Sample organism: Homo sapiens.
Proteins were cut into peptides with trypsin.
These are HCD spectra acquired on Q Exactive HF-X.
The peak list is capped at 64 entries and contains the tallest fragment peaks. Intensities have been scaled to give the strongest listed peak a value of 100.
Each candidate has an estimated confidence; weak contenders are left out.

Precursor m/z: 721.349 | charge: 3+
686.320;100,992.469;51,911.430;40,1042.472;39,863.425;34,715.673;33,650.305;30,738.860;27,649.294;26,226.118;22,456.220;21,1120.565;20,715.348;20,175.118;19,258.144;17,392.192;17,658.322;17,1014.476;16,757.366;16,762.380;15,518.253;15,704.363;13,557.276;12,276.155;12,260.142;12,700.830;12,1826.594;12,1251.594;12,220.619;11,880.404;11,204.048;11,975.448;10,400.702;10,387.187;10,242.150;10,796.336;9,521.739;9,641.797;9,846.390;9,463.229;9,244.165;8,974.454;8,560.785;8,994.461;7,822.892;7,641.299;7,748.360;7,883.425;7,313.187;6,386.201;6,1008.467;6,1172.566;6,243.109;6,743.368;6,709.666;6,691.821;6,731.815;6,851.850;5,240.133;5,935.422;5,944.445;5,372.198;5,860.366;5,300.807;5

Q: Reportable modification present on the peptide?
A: No, nothing to report.

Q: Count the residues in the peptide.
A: It has 19 residues.

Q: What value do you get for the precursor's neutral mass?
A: Result 2161.025 Da; calc: (m/z − 1.00728) × 3.

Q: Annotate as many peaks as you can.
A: 226.118 PQ internal, 243.109 NQ internal, 258.144 y2-H2O+, 260.142 MK internal, 276.155 y2+, 372.198 b4+, 386.201 y3-H2O+, 387.187 y3-NH3+, 392.192 b8++, 456.220 b9++, 518.253 y4+, 521.739 b10++, 557.276 b6+, 560.785 y9++, 641.299 b12-H2O++, 641.797 b12-NH3++, 649.294 y5+, 650.305 b12++, 658.322 a7+, 686.320 b7+, 691.821 b13-H2O++, 700.830 b13++, 715.348 parent-H2O+++, 715.673 parent-NH3+++, 738.860 y12++, 748.360 b14-H2O++, 757.366 b14++, 762.380 y6+, 822.892 b15++, 846.390 y7-NH3+, 863.425 y7+, 911.430 b9+, 935.422 b17-NH3++, 974.454 y8-H2O+, 975.448 y8-NH3+, 992.469 y8+, 1008.467 b18++, 1014.476 a10+, 1042.472 b10+, 1120.565 y9+, 1251.594 y10+

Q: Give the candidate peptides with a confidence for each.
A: GGTRGQEPQMKETIMNQEK 99%

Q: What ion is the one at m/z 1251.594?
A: m/z 1251.594 is labelled y10+, which refers to the last 10 residues (MKETIMNQEK), charge 1+.

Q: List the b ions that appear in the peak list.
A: b4, b6, b7, b8, b9, b10, b12, b13, b14, b15 and b18.

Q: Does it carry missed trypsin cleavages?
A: Missed cleavages: 2; C-terminal to R4 and K11.